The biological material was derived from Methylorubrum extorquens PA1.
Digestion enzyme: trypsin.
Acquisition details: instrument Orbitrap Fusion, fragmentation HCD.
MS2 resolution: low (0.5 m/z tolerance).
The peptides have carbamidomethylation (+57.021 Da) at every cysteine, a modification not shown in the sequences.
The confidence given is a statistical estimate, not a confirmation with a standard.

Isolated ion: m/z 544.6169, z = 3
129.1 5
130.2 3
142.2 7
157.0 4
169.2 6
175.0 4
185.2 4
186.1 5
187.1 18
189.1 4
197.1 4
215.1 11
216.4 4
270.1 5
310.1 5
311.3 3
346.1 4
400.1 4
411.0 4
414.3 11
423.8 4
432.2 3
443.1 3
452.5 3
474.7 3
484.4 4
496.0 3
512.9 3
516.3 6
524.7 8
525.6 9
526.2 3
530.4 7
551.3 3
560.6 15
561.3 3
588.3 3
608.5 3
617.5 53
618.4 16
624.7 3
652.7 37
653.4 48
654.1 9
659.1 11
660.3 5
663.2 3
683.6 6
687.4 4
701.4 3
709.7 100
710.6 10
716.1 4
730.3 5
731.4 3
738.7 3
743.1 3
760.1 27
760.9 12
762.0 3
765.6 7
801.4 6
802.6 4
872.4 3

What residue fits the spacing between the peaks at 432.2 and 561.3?
The observed gap, 129.1, agrees with the residue mass of glutamate (E), 129.0.

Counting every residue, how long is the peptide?
15 amino acid residues.

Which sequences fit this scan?
LTIANATAGEEERTR [very high, 99%]

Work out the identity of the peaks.
175.0 y_1+ +R, 432.2 y_3+ +RT, 561.3 y_4+ +E, 524.7 y_9++, 560.6 y_10++ +A, 617.5 y_11++ +N, 652.7 y_12++ +A, 709.7 y_13++ +I, 760.1 y_14++ +T, 215.1 b_2+ +LT, 414.3 y_3-H2O+, 801.4 y_6-H2O+, 197.1 b_2-H2O+, 187.1 a_2+

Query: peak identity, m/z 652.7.
The ion y_12++ gives the peak at m/z 652.7; it corresponds to the last 12 residues (ANATAGEEERTR), charge 2+.